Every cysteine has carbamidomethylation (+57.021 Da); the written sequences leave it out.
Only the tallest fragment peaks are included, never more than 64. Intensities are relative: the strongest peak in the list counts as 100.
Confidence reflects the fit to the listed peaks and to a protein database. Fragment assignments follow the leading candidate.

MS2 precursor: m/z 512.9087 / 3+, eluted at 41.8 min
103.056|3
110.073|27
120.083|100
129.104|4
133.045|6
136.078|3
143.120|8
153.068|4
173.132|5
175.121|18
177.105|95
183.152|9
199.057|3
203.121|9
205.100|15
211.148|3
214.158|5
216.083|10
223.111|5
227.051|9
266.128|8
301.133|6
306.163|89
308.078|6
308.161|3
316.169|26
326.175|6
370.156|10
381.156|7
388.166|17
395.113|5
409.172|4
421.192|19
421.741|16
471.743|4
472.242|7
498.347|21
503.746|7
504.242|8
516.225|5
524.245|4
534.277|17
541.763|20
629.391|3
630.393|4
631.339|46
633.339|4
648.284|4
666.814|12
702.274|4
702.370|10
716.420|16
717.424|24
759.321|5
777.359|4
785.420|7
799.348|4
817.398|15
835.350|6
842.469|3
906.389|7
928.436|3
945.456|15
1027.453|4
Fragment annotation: 110.073: H immonium; 120.083: F immonium; 136.078: Y immonium; 175.121: y1; 177.105: a2; 183.152: internal PL-CO; 205.100: b2; 211.148: internal PL; 266.128: internal HQ; 301.133: internal YH; 306.163: y2; 316.169: y5^2; 326.175: internal PLD; 370.156: internal SYH-H2O; 381.156: internal HQD; 388.166: internal SYH; 409.172: b7-H2O^2; 421.192: y3; 516.225: internal SYHQ; 534.277: y4; 541.763: y9^2; 666.814: y11^2; 702.370: y6; 817.398: y7; 835.350: b7; 906.389: b8; 928.436: y8-NH3; 945.456: y8
Best hit: GFSYHQDAPLDMR
Posterior probability: 0.99
Alternatives: none in contention
Mods: none
Molecular formula: C67H97N19O21S
Mass error: +14.0 ppm
Bonds covered: 10 of 12
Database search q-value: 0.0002
Observed mass: 1535.704 Da
Stretches of unproven order: G1-F2, S3-Y4
Looks chimeric with: CM(ox)SMPLIR, charge 2, m/z 512.25; its peaks: 308.078: b2; 395.113: b3; 498.347: y4; 629.391: y5; 716.420: y6

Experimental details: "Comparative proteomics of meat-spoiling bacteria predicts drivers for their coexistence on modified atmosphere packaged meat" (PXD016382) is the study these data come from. Experimental condition: material: bacterial cells; medium: meat simulation medium; time: exponential growth phase. Digestion: trypsin. MS instrument: Q Exactive HF-X | fragmentation: HCD.